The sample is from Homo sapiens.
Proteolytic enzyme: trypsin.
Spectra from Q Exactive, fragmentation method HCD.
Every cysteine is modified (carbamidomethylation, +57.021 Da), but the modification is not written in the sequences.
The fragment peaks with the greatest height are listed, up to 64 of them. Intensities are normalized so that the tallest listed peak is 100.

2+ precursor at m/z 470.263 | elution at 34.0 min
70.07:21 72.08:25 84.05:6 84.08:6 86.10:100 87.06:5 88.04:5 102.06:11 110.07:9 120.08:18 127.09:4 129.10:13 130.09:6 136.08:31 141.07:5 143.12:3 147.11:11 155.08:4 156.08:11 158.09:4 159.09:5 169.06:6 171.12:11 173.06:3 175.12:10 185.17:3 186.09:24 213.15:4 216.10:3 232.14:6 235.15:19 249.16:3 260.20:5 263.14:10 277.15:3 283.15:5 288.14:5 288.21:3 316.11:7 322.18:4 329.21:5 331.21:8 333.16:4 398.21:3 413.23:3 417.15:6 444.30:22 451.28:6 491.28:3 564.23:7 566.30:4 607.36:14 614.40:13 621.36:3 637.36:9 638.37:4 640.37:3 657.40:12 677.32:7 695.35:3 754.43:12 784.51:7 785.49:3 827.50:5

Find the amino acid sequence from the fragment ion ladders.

Taking the precursor at m/z 470.263 with its charge of 2+, we get a neutral mass of 938.511 Da.

The y ions, taken from the C-terminus, build up from water plus a proton (19.018):
y1 175.12: +156.10 = R
y2 232.14: +57.02 = G
y3 331.21: +99.07 = V
y4 444.30: +113.09 = L/I
y5 607.36: +163.06 = Y
y6 754.43: +147.07 = F
Delta mass, final y ion to intact peptide (MH+): 185.09 = possibly A + N, or G + Q (order not shown)

The b-ion series, read from the N-terminus, with a start of 1.007 (one proton):
b2 186.09: +185.08 = possibly A + N, or G + Q (order not shown)
b3 333.16: +147.07 = F

Result: (185.08 Da)FYLVGR, incomplete where a mass is shown. Read L as L or I.

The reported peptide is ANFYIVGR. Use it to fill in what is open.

Gap 185.08 -> AN (185.080)
The peptide's calculated mass is 938.497 Da.

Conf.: 0.99
Peaks accounted for: 175.12 -> y1 | 232.14 -> y2 | 331.21 -> y3 | 444.30 -> y4 | 607.36 -> y5 | 754.43 -> y6 | 186.09 -> b2 | 333.16 -> b3 | 169.06 -> b2-NH3 | 158.09 -> a2 | 277.15 -> internal YI | 72.08 -> immonium V | 86.10 -> immonium L/I | 87.06 -> immonium N | 120.08 -> immonium F | 136.08 -> immonium Y